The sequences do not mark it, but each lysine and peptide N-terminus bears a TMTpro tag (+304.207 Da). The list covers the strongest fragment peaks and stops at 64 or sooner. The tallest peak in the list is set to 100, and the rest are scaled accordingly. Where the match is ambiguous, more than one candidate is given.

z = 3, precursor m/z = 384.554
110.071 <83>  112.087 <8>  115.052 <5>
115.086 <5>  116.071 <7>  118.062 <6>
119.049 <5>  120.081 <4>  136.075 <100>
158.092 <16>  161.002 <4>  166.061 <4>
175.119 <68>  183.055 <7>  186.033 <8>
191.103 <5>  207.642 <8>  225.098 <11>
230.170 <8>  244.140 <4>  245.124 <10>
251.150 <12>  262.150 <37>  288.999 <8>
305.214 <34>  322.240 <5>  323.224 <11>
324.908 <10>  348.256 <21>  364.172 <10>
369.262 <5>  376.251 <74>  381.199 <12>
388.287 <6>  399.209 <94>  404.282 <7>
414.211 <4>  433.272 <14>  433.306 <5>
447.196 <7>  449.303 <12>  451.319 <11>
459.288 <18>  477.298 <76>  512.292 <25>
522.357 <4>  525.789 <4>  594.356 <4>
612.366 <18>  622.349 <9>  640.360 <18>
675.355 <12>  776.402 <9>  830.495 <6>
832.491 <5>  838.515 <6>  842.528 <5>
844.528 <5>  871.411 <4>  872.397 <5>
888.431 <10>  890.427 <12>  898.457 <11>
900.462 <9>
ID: ATYIHSR (very high)
Modified residues: only the fixed ones
Elemental formula: C45[13C]7H83N13[15N]2O14
Matched intensity: 75%
Bond coverage: 6 of 6
Source protein: Peroxisomal membrane protein 4 (Pxmp4, Q9JJW0)
Measured neutral mass: 1150.640 Da
Interpreted peaks: 175.12 is y1; 262.15 is y2; 399.21 is y3; 512.29 is y4; 675.36 is y5; 776.40 is y6; 376.25 is b1; 477.30 is b2; 640.36 is b3; 158.09 is y1-NH3; 244.14 is y2-H2O; 245.12 is y2-NH3; 381.20 is y3-H2O; 191.10 is y3-H2O++; 459.29 is b2-H2O; 622.35 is b3-H2O; 348.26 is a1; 449.30 is a2; 612.37 is a3; 225.10 is int HS; 251.15 is int IH; 414.21 is int YIH; 110.07 is imm. H; 112.09 is imm. R-NH3; 136.08 is imm. Y; 305.21 is tag ion

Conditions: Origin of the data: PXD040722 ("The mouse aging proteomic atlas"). Sample species: Mus musculus. Tissue pulverised in liquid nitrogen; whole-tissue lysate in Laemmli buffer or low-soluble fraction after SDS/water washes; S-Trap trypsin digestion, TMT16plex labelling, high-pH RP fractionation; nano-LC C18 on Orbitrap Fusion Lumos, positive DDA. The sample: strain: C57BL/6J; genotype: wild type; mixed in run: ages 6, 15, 24 and 30 months. Proteolysis: trypsin. Instrument used: Orbitrap Fusion Lumos.